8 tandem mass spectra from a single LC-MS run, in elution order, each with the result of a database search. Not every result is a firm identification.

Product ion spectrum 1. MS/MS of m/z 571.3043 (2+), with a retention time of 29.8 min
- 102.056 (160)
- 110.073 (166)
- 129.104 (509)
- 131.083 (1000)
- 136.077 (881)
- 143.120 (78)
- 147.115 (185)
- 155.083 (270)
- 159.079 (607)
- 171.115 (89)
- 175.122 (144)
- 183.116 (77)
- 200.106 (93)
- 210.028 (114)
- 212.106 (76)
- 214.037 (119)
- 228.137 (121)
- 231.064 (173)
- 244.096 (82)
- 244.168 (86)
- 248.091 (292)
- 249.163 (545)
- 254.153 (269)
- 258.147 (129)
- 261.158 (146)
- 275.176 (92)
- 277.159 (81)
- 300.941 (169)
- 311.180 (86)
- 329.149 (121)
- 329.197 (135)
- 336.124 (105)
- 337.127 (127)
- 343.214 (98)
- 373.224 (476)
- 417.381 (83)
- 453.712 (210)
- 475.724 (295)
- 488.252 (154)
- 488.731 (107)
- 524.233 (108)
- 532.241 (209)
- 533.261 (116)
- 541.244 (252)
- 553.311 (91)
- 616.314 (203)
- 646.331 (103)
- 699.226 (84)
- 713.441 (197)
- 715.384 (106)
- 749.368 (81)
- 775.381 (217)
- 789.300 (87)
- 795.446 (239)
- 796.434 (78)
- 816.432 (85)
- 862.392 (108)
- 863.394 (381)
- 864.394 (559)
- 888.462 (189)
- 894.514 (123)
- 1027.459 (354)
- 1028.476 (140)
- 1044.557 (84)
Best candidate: PGVIEQTANGR
Probability correct: 0.85
Alternatives: nothing close
Calculated mass: 1140.5887 Da | Share of listed intensity explained: 12% | Residues the ladder does not order: Q6-A8, N9-G10
Marked peaks:
- imm E, 102.056
- b2, 155.083
- y1, 175.122
- b3, 254.153
- y6, 646.331
- y7, 775.381
- b8, 796.434
- y8, 888.462
- y10, 1044.557

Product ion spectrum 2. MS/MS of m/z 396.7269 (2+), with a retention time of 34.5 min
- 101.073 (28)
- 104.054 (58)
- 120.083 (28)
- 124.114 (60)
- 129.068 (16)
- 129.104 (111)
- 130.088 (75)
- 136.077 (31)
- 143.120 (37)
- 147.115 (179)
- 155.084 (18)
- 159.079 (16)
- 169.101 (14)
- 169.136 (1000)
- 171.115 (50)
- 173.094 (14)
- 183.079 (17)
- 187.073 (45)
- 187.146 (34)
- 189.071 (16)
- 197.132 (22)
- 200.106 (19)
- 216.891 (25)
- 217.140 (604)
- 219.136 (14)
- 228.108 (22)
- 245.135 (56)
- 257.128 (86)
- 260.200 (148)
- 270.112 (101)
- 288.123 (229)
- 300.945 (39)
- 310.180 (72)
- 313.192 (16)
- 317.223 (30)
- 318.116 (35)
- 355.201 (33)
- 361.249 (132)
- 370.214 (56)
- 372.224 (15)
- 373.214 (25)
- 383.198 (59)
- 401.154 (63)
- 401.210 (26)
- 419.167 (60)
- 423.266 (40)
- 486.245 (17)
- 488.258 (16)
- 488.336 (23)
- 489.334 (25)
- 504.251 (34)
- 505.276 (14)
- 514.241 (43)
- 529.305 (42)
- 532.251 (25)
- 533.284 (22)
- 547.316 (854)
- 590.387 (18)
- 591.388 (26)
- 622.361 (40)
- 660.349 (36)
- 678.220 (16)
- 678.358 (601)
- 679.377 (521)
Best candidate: LMGETIK picked at isotope +1
Probability correct: 0.98
Alternatives: nothing close
Calculated mass: 790.4259 Da | Share of listed intensity explained: 56% | Residues the ladder does not order: G3-E4
Marked peaks:
- imm M, 104.054
- y1-H2O, 129.104
- y1-NH3, 130.088
- y1, 147.115
- int. GE-CO, 159.079
- int. GE, 187.073
- int. MG, 189.071
- a2, 217.140
- b2, 245.135
- y2, 260.200
- int. GET-H2O, 270.112
- int. GET, 288.123
- int. MGE, 318.116
- y3, 361.249
- int. GETI, 401.210
- int. MGET, 419.167
- b5-H2O, 514.241
- y5-H2O, 529.305
- b5, 532.251
- y5, 547.316
- y6-H2O, 660.349
- y6, 678.358

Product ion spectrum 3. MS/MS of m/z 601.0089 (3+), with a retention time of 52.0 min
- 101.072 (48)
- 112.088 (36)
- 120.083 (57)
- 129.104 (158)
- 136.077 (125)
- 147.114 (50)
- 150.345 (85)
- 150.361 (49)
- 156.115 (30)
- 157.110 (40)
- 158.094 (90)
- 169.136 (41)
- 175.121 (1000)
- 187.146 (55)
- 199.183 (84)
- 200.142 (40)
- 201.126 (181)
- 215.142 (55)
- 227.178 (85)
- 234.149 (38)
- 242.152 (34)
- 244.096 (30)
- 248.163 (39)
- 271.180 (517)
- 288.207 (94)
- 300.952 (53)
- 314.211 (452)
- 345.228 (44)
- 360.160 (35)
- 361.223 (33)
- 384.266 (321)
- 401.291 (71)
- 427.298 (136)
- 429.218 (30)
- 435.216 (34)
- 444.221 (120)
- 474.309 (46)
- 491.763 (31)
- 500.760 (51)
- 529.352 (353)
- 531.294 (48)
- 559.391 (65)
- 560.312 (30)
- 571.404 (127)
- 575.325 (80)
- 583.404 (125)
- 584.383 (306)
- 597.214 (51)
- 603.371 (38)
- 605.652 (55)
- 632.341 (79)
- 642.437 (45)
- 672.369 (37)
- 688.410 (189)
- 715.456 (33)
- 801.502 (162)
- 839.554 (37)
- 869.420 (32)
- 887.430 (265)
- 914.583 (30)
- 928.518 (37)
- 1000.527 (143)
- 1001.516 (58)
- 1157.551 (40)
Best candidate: KPVSYLLLGT[Dehydrated]DTGELGR
Probability correct: 0.50
Alternatives: KPVSYLLLGTD[Dehydrated]TGELGR 0.35
Marked peaks (first sequence):
- imm R-NH3, 112.088
- imm Y, 136.077
- y1-H2O, 157.110
- y1-NH3, 158.094
- y1, 175.121
- y3, 345.228
- y9-H2O(2+), 435.216
- y9(2+), 444.221
- y10-H2O(2+), 491.763
- y10(2+), 500.760
- y5, 531.294
- int. PVSYL, 560.312
- b5, 575.325
- y6, 632.341
- b6, 688.410
- b7, 801.502
- y9-H2O, 869.420
- y9, 887.430
- b8, 914.583
- y10, 1000.527

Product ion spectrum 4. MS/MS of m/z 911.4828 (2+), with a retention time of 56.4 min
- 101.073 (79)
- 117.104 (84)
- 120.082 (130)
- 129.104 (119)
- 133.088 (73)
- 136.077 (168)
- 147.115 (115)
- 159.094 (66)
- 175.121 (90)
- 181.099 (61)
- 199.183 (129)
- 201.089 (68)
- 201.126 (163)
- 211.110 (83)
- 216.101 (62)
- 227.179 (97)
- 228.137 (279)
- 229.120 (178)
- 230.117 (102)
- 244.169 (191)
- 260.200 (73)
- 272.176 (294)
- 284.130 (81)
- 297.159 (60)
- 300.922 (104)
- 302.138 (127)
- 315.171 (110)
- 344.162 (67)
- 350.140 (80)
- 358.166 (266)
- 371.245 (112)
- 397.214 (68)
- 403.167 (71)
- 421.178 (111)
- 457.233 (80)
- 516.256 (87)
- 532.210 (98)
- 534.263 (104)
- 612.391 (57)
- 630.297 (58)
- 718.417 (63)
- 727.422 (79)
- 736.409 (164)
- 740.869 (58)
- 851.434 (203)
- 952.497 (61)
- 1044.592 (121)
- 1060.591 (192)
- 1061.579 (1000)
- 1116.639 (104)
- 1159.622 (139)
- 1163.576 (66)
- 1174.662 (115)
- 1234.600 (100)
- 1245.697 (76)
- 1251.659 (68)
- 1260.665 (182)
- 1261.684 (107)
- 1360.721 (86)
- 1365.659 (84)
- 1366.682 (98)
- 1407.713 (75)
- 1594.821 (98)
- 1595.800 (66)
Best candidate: VQSFDALPIN[Deamidated]AQNYLK
Probability correct: 0.98
Alternatives: nothing close
Calculated mass: 1820.9309 Da | Share of listed intensity explained: 42% | Residues the ladder does not order: V1-Q2, P8-I9, A11-Y14
Marked peaks:
- imm Q, 101.073
- imm F, 120.082
- y1-H2O, 129.104
- imm Y, 136.077
- y1, 147.115
- b2-NH3, 211.110
- b2, 228.137
- y2, 260.200
- b3-H2O, 297.159
- b3, 315.171
- int. SFD, 350.140
- int. DALP, 397.214
- int. SFDA, 421.178
- b6-H2O, 630.297
- y6, 736.409
- y7, 851.434
- y9, 1061.579
- y10, 1174.662
- y11, 1245.697
- y12, 1360.721
- y14, 1594.821

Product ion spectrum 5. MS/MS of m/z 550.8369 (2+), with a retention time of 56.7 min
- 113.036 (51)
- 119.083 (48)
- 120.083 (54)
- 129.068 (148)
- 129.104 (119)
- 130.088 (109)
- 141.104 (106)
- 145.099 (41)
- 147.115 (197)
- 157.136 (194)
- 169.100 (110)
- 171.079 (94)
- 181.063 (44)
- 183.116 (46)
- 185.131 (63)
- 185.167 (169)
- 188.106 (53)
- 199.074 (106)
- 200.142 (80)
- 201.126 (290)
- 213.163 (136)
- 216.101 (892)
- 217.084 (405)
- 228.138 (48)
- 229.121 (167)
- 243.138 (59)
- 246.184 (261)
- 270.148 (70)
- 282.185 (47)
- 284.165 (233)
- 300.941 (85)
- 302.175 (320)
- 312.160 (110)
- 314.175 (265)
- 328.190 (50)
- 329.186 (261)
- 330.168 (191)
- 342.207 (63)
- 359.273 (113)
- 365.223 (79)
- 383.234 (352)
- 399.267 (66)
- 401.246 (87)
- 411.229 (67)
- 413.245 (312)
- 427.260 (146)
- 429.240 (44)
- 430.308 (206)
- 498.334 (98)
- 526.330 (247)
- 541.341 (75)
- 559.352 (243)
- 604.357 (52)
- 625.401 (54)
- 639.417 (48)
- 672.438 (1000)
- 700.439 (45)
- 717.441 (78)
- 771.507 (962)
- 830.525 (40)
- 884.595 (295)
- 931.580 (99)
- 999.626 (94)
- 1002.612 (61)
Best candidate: TN[Deamidated]LVLEAIVK
Probability correct: 0.98
Alternatives: nothing close
Calculated mass: 1099.6489 Da | Share of listed intensity explained: 64% | Residues the ladder does not order: none
Marked peaks:
- y1-H2O, 129.104
- y1-NH3, 130.088
- y1, 147.115
- int. AI-CO, 157.136
- int. AI, 185.131
- int. LV-CO, 185.167
- b2-H2O, 199.074
- int. N[Deamidated]L-CO, 201.126
- int. LV, 213.163
- b2, 217.084
- int. N[Deamidated]L, 229.121
- int. LE, 243.138
- y2, 246.184
- a3, 302.175
- b3-H2O, 312.160
- int. LEA, 314.175
- int. N[Deamidated]LV, 328.190
- b3, 330.168
- int. VLE, 342.207
- y3, 359.273
- a4, 401.246
- b4-H2O, 411.229
- int. VLEA, 413.245
- int. LEAI, 427.260
- b4, 429.240
- y4, 430.308
- y5-H2O, 541.341
- y5, 559.352
- y6, 672.438
- y7, 771.507
- y8, 884.595
- y9, 999.626

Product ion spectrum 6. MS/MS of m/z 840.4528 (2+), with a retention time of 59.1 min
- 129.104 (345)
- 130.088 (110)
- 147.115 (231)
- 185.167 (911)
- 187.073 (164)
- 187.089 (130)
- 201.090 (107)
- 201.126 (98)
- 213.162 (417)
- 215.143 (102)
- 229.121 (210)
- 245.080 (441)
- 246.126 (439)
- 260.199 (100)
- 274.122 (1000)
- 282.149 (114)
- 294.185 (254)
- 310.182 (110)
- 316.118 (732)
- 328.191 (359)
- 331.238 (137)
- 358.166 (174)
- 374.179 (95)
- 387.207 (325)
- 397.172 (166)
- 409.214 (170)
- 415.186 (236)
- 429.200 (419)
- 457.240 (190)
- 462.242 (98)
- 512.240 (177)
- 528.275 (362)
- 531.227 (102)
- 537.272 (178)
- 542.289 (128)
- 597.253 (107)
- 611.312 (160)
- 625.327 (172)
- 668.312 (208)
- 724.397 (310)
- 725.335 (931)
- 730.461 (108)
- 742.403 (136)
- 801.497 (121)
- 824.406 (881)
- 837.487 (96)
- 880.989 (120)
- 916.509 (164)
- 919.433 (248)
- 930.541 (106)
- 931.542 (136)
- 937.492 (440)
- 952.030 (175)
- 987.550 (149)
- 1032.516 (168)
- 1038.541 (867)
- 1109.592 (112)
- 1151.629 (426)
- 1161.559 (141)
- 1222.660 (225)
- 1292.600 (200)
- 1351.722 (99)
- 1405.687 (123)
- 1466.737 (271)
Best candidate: VIDEALTIVGMQDFK picked at isotope +1
Probability correct: 0.99
Alternatives: nothing close
Calculated mass: 1677.8648 Da | Share of listed intensity explained: 64% | Residues the ladder does not order: V1-I2
Marked peaks:
- y1-H2O, 129.104
- y1-NH3, 130.088
- y1, 147.115
- a2, 185.167
- int. EA, 201.090
- int. ID-CO, 201.126
- b2, 213.162
- int. LT, 215.143
- int. ID, 229.121
- int. DE, 245.080
- y2, 294.185
- b3-H2O, 310.182
- int. DEA, 316.118
- b3, 328.191
- int. IDE, 358.166
- y3, 409.214
- int. IDEA, 429.200
- b4, 457.240
- b5, 528.275
- y4, 537.272
- y5, 668.312
- b7-H2O, 724.397
- y6, 725.335
- b7, 742.403
- y7, 824.406
- b8-H2O, 837.487
- y8, 937.492
- y9, 1038.541
- y10, 1151.629
- y11, 1222.660
- y13, 1466.737

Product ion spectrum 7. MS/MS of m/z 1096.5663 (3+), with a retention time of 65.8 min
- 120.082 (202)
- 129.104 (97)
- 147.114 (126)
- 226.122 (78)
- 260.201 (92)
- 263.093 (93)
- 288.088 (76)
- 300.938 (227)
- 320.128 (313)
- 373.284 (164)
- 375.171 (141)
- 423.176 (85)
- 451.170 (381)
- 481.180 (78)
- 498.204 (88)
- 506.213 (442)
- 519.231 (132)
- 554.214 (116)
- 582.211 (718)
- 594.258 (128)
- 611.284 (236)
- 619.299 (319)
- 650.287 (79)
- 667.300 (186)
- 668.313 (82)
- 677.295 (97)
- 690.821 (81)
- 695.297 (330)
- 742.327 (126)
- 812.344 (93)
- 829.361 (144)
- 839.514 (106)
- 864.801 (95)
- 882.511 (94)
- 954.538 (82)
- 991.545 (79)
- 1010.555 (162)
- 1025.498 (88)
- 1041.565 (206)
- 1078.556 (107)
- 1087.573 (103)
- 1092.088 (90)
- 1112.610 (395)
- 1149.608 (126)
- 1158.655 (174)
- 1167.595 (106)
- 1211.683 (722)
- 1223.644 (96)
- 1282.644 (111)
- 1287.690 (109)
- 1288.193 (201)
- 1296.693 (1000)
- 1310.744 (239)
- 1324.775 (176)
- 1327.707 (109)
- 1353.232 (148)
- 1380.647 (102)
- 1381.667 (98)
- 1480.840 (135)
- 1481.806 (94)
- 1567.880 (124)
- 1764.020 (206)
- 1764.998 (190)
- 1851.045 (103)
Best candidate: N[Deamidated]GFMMLPNGNNIMSPVSGIVVASDEHTVIIK picked at isotope +2
Probability correct: 0.90
Alternatives: nothing close
Calculated mass: 3284.6243 Da | Share of listed intensity explained: 50% | Residues the ladder does not order: N1-F3, P7-I12, P15-V16, G18-I19, E25-V28
Marked peaks:
- imm F, 120.082
- y1-H2O, 129.104
- y1, 147.114
- y2, 260.201
- int. MM, 263.093
- b3, 320.128
- y3, 373.284
- a4, 423.176
- b4, 451.170
- a5, 554.214
- b5, 582.211
- a6, 667.300
- b6-H2O, 677.295
- b6, 695.297
- y7, 839.514
- y17(2+), 882.511
- y8, 954.538
- y19(2+), 991.545
- y9, 1041.565
- y10, 1112.610
- y11, 1211.683
- y25-NH3(2+), 1287.690
- y25-NH3(2+)+i, 1288.193
- y12, 1310.744
- y14, 1480.840
- y15, 1567.880
- y17, 1764.020
- y18, 1851.045

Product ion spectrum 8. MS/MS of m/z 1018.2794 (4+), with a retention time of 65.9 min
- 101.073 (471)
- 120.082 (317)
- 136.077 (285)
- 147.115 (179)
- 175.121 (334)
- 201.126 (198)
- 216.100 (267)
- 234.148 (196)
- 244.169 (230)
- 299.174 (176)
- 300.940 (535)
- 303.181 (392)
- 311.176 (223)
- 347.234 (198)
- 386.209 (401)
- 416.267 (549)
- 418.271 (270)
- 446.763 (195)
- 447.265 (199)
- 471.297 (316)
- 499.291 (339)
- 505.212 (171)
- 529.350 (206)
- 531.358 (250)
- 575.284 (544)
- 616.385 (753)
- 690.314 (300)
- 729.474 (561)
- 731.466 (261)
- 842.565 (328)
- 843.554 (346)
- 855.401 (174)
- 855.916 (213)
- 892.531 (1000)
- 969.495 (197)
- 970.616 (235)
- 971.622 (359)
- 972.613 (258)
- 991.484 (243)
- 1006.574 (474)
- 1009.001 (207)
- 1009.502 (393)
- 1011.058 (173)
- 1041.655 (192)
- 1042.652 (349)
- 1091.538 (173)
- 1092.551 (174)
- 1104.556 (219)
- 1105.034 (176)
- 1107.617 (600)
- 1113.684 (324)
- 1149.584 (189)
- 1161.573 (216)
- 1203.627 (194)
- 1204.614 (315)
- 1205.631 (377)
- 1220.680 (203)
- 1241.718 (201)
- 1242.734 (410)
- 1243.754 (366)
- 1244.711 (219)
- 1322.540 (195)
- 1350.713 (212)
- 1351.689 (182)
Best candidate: ISQGIYQ[Deamidated]AELDTESQQLQNPTFINELTNPTYLALSK picked at isotope +1
Probability correct: 0.55
Alternatives: ISQGIYQAELDTESQQLQNPTFINELTNPTYLALSK picked at isotope +2 0.20; ISQGIYQAELDTESQQLQN[Deamidated]PTFINELTNPTYLALSK picked at isotope +1 0.05; ISQGIYQAELDTESQQLQNPTFIN[Deamidated]ELTNPTYLALSK picked at isotope +1 0.05
Marked peaks (first sequence):
- imm Q, 101.073
- imm F, 120.082
- imm Y, 136.077
- y1, 147.115
- b2, 201.126
- y2, 234.148
- int. QGI, 299.174
- b3-H2O, 311.176
- y3, 347.234
- b4, 386.209
- y4, 418.271
- y8(2+), 446.763
- y8(2+)+i, 447.265
- a5, 471.297
- b5, 499.291
- y5, 531.358
- y8, 892.531
- b9, 991.484
- y9, 1006.574
- b10, 1104.556
- y10, 1107.617

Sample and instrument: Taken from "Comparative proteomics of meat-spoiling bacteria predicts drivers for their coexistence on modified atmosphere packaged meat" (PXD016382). Experimental condition: material: bacterial cells; medium: meat simulation medium; time: exponential growth phase. Digestion protease: trypsin. Instrument: Q Exactive HF-X, HCD.